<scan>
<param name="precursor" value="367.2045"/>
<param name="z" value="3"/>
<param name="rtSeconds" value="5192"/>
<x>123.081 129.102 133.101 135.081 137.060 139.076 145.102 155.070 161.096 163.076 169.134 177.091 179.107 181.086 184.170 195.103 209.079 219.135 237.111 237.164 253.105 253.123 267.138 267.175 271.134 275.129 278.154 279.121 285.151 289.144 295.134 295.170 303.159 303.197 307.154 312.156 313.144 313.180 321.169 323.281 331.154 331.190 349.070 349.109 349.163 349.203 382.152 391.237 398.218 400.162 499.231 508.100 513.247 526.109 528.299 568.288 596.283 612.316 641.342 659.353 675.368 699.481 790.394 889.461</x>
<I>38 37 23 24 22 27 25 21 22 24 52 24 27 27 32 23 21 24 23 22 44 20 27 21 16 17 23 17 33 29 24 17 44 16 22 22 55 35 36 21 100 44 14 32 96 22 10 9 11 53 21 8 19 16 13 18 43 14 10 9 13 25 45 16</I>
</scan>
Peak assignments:
- 278.154: y2 +KM
- 391.237: y3 +I
- 528.299: y4 +H
- 675.368: y5 +F
- 790.394: y6 +D
- 889.461: y7 +V
Possible identities:
* LPVDFHIKM	0.90
PTMs: none; Monoisotopic mass: 1098.5896 Da; Precursor error: +1.9 ppm; Explained intensity: 7%; Backbone bonds with an ion: 6 of 8; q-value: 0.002; From protein: Lethal(3)malignant brain tumor-like protein 2 (L3MBTL2, Q969R5); Measured neutral mass: 1098.592 Da

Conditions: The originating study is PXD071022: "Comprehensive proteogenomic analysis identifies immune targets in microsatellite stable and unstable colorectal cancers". The sample analysed here came from Homo sapiens. Experimental condition: material: primary tumor tissue (rectum); clinical group: rectum adenocarcinoma; extract: HLA class I peptides (W6/32 immunoprecipitation). Was there a digestion step? No, the peptides were measured without protease treatment. The mass spectrometer used for acquisition was Orbitrap Ascend.